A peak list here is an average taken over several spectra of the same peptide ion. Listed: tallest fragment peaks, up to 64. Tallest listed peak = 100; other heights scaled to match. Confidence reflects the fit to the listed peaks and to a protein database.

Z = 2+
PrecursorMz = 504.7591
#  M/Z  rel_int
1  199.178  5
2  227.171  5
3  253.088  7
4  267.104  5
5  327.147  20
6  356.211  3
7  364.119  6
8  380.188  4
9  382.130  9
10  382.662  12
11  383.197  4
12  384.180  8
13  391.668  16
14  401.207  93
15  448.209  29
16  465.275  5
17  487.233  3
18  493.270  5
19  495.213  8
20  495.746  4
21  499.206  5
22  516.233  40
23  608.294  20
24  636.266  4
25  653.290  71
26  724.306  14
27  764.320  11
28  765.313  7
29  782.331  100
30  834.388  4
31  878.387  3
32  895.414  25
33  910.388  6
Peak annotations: y3 = 401.207, y4 = 516.233, y5 = 653.290, y5 2+ = 327.147, y6 = 782.331, y6 2+ = 391.668, y7 = 895.414, y7 2+ = 448.209, b2 = 227.171, b3 = 356.211, b4 = 493.270, b5 = 608.294, b7 = 834.388, y3-H2O = 383.197, y3-NH3 = 384.180, y4-NH3 = 499.206, y5-NH3 = 636.266, y6-H2O = 764.320, y6-H2O 2+ = 382.662, y7-NH3 = 878.387, a2 = 199.178, a4 = 465.275, precursor-H2O 2+ = 495.746, HD internal = 253.088, EH internal = 267.104, EHD-H2O internal = 364.119, LEH internal = 380.188, EHD internal = 382.130, LEHD internal = 495.213, y6-H2O isotope = 765.313
Likeliest peptide: LLEHDPER (99%)
Molecular formula: C43H69N13O15; Theoretical neutral mass: 1007.5036 Da; Bond coverage: 6 of 7

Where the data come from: Organism of origin: Zea mays. Which fragmentation method? CID.